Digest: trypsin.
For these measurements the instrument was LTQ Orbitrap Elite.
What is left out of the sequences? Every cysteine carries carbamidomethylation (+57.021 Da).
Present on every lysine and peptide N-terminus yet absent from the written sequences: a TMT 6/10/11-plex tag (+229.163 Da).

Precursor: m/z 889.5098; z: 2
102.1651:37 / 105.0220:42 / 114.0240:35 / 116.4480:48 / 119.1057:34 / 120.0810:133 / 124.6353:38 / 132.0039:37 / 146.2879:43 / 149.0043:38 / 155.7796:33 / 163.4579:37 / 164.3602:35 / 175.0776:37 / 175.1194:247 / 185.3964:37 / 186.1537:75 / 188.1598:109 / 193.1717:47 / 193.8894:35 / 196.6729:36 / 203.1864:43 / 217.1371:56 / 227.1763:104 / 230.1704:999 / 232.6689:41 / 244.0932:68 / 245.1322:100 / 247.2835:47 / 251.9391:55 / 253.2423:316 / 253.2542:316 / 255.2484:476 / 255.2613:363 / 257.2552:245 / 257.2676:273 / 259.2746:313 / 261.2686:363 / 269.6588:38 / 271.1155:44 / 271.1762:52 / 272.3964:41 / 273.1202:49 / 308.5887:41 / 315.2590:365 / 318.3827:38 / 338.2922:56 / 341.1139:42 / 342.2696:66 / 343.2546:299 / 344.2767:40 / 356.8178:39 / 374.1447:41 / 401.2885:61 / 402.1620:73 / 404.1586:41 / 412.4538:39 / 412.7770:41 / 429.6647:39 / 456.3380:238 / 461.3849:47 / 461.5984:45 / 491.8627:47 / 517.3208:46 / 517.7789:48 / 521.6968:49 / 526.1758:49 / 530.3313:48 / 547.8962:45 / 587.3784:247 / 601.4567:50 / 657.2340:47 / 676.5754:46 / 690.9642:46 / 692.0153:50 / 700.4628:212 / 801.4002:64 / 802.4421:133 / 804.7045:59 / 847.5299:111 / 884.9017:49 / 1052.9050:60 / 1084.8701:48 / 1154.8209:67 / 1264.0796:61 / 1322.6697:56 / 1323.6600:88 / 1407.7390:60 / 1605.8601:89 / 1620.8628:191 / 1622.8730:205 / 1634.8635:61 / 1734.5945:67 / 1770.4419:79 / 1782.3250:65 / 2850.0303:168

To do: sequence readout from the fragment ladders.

The precursor appears at m/z 889.5098 with charge 2+; its neutral mass is 1777.005 Da.

y ions in order from the C-terminus, measured from water plus a proton (19.018):
y1 175.1194: +156.1016 = R
y3 401.2885: +226.1691 = maybe L/I + L/I
y4 530.3313: +129.0428 = E
y? 802.4421: +272.1108 = a stretch that the mass alone does not identify
y? 1322.6697: +520.2276 = a stretch that the mass alone does not identify
MH+ exceeds the last y ion by 455.34, corresponding to maybe L/I + L/I, after taking off the terminal +229.16

b ladder, read from the N-terminal end, beginning with a proton (1.007):
b1 343.2546: +342.2473 = L/I with the terminal +229.16
b2 456.3380: +113.0834 = L/I
b3 587.3784: +131.0404 = M
b4 700.4628: +113.0844 = L/I
b5 847.5299: +147.0671 = F

b 847.5299 plus y 802.4421 differs from the neutral mass plus two protons by 129.05 = E

These steps get as far as LLMLFE(272.1108 Da)E(226.1691 Da)R, leaving the gaps open. Mass does not tell L from I, so L stands for either.

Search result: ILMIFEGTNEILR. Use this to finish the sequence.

- GTN: calculated 272.112, observed 272.1108
- IL: calculated 226.168, observed 226.1691
Calculated mass 1777.001 Da; observed 1777.005 Da.

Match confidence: 99%
Assigned peaks:
120.0810  imm(F)
175.1194  y1
230.1704  cleaved tag
271.1762  y2-17
273.1202  int. GTN
315.2590  a1
343.2546  b1
401.2885  y3
402.1620  int. EGTN
456.3380  b2
530.3313  y4
587.3784  b3
700.4628  b4
802.4421  y7
847.5299  b5
1322.6697  y11